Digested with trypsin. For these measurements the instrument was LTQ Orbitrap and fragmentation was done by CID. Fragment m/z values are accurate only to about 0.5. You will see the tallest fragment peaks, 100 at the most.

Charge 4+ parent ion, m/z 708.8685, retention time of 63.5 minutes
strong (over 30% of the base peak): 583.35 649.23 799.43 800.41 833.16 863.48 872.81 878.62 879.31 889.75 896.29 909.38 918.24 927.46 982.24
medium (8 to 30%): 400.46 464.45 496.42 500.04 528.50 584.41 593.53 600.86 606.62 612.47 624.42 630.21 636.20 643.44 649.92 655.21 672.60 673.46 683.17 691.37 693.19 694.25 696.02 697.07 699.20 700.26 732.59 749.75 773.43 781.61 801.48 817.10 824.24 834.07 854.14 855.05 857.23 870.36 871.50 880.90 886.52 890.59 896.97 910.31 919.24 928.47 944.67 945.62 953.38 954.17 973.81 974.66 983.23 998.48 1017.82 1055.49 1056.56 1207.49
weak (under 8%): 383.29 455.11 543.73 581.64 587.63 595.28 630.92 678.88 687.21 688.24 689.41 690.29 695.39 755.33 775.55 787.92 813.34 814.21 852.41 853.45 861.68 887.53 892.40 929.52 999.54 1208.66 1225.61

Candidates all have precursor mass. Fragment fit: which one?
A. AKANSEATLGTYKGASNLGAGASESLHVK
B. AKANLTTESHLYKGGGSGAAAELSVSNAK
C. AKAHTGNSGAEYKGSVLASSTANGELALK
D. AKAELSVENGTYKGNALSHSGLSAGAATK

Option A. Matched b and y ion counts: 45 for A, 16 for B, 12 for C and 19 for D.

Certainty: 0.99
Fragment assignments: y3 383.29 | y4 496.42 | y5 583.35 | y5 M+1 584.41 | b15^2+ 732.59 | b8-H2O 755.33 | b8 773.43 | y7 799.43 | y7 M+1 800.41 | y17^2+ 813.34 | b17^2+ 833.16 | y8-H2O 852.41 | y8-NH3 853.45 | y8 870.36 | y8 M+1 871.50 | y27^3+ 878.62 | b18^2+ 889.75 | b28^3+ 896.29 | b19^2+ 918.24 | y9 927.46 | y9 M+1 928.47 | y19^2+ 945.62 | b20^2+ 953.38 | b21^2+ 982.24 | y10 998.48 | y10 M+1 999.54 | y11 1055.49 | y11 M+1 1056.56 | b12 1207.49 | b12 M+1 1208.66 | b26^2+ 1225.61